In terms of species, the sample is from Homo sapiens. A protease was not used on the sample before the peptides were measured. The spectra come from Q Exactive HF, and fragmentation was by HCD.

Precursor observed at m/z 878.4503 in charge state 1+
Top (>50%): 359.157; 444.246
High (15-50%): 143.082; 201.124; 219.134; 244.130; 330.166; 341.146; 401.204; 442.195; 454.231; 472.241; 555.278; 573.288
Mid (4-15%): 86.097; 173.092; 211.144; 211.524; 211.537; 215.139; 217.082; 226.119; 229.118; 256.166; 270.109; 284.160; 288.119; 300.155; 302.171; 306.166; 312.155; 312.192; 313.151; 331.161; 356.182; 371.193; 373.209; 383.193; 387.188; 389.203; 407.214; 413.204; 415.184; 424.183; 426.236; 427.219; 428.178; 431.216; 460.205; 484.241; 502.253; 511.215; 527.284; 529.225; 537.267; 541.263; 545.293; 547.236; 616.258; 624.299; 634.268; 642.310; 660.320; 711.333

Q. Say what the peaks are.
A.
86.097  immonium L/I
143.082  b2
173.092  internal AT
201.124  y2-H2O
215.139  internal IT
217.082  internal TD
219.134  y2
229.118  internal DI
244.130  b3
270.109  internal ATD-H2O
284.160  internal ITS-H2O
288.119  internal ATD
302.171  internal ITS
306.166  y3
312.155  internal TDI-H2O
330.166  internal TDI
331.161  a4
341.146  b4-H2O
359.157  b4
389.203  y4-H2O
401.204  internal ATDI
407.214  y4
431.216  internal TDIT
444.246  a5
454.231  b5-H2O
472.241  b5
545.293  a6
555.278  b6-H2O
573.288  b6
642.310  b7-H2O
660.320  b7

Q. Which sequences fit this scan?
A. AATDITSSL, confident

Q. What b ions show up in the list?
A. b2, b3, b4, b5, b6 and b7.

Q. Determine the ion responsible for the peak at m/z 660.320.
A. m/z 660.320 corresponds to b7, i.e. the first 7 residues (AATDITS), charge 1+.

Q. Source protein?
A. Piezo-type mechanosensitive ion channel component 1 (PIEZO1, Q92508), residues 1987 to 1995.

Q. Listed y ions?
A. y2, y3 and y4.